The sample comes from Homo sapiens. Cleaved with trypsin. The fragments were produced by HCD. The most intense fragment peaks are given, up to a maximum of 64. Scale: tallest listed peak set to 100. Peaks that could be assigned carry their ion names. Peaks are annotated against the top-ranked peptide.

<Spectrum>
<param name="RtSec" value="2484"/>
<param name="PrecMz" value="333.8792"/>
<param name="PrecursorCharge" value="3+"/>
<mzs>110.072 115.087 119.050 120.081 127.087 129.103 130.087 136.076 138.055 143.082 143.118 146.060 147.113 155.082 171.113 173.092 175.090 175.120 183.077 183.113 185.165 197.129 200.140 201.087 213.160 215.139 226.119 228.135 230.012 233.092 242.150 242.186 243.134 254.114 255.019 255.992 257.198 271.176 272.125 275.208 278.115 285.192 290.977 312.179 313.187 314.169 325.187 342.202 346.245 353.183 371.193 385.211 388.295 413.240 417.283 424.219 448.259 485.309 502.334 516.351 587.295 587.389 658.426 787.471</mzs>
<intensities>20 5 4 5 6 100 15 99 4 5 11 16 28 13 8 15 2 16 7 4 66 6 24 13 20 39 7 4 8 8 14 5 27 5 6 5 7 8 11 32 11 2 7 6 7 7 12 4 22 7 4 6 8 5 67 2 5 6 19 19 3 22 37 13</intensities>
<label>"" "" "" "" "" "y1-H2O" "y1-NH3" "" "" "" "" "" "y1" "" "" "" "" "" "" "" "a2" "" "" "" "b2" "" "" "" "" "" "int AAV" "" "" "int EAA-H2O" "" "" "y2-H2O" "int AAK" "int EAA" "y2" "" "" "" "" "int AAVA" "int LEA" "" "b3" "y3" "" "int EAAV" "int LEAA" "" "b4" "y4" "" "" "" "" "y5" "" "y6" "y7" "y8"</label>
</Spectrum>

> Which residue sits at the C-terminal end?
Lysine, written K.

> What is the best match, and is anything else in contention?
1. VLEAAVAAKK (0.99)

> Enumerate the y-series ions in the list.
y1, y2, y3, y4, y5, y6, y7 and y8.

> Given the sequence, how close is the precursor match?
The calculated m/z is 333.8781, so the error is +3.3 ppm.